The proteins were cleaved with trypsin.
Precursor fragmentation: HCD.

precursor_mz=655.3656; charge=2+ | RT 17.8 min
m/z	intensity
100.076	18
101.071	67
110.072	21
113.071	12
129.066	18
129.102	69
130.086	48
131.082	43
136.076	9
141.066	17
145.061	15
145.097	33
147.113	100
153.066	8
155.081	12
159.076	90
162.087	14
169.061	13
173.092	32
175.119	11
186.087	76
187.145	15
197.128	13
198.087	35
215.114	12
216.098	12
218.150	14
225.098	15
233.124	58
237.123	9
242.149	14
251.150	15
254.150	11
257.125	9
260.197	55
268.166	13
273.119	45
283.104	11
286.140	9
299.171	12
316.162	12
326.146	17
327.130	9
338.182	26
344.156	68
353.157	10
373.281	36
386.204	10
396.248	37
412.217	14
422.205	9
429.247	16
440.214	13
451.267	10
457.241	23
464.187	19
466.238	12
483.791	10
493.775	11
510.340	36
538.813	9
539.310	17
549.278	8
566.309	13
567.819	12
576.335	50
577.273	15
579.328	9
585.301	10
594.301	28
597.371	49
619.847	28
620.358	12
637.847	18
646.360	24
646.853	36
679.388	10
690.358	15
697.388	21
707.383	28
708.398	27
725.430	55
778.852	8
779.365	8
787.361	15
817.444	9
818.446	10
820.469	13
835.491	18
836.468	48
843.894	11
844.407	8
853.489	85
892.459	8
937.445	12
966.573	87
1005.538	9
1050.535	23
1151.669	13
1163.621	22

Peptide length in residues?
Its length is 12 residues.

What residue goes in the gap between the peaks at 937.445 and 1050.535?
Observed 113.090, residue mass 113.084, matched to leucine or isoleucine (L/I).

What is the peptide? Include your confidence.
ASGQLQQSHLLK
Confidence: confident, 99%

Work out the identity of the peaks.
101.071 (imm Q), 110.072 (imm H), 129.102 (y1-H2O), 130.086 (y1-NH3), 131.082 (a2), 141.066 (b2-H2O), 145.061 (int. SG), 147.113 (y1), 159.076 (b2), 186.087 (int. GQ), 198.087 (b3-H2O), 216.098 (b3), 225.098 (int. SH), 242.149 (int. QL), 251.150 (int. HL), 257.125 (int. QQ), 260.197 (y2), 273.119 (int. SGQ), 299.171 (int. GQL), 316.162 (a4), 326.146 (b4-H2O), 327.130 (b4-NH3), 338.182 (int. SHL), 344.156 (b4), 353.157 (int. QSH), 373.281 (y3), 386.204 (int. SGQL), 429.247 (a5), 440.214 (b5-NH3), 451.267 (int. SHLL), 457.241 (b5), 466.238 (int. QSHL), 483.791 (y8 2+), 510.340 (y4), 538.813 (y9-H2O 2+), 539.310 (y9-NH3 2+), 567.819 (y10-NH3 2+), 576.335 (y10 2+), 585.301 (b6), 597.371 (y5), 619.847 (y11 2+), 646.360 (prec-H2O 2+), 646.853 (prec-NH3 2+), 708.398 (y6-NH3), 725.430 (y6), 836.468 (y7-NH3), 853.489 (y7), 937.445 (b9), 966.573 (y8), 1050.535 (b10), 1163.621 (b11)

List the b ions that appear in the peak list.
b2, b3, b4, b5, b6, b9, b10 and b11.